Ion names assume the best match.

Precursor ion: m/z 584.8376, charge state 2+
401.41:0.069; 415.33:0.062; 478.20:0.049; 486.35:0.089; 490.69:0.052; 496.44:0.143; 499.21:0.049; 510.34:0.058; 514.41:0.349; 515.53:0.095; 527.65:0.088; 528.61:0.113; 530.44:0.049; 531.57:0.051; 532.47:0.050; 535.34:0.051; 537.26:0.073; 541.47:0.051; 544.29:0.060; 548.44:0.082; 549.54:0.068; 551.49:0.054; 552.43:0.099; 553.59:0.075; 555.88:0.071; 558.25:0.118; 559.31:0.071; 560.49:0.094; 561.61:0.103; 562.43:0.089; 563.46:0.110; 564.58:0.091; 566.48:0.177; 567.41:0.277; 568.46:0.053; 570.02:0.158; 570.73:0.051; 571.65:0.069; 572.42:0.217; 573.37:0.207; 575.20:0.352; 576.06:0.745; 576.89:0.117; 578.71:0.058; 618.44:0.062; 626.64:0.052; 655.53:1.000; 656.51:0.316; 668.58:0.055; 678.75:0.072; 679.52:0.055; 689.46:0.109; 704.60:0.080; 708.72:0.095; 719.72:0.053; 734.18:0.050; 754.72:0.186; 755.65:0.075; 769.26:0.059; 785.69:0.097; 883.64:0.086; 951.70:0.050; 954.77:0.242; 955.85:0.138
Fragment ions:
* 655.53 = y7
* 576.06 = precursor-18^2
* 514.41 = b5
* 656.51 = y7 iso1
* 954.77 = y10
* 754.72 = y8
* 496.44 = b5-18
* 955.85 = y10 iso1
* 558.25 = y6
* 528.61 = y11^2
* 515.53 = b5 iso1
* 486.35 = a5
* 883.64 = y9
* 755.65 = y8 iso1
* 415.33 = b4
* 541.47 = y6-17
Potential peptides:
* ITAEVPAAAVAR [99%]
Modified residues: none
Chemical formula: C51H89N15O16
Theoretical neutral mass: 1167.6612 Da
Share of listed intensity explained: 47%
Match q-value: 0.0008

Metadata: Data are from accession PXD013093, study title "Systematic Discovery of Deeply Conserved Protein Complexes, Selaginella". In terms of species, the sample is from Selaginella moellendorffii. Protein cleavage by trypsin. The instrument used was Orbitrap Fusion Lumos. Fragment tolerance: 0.5 m/z.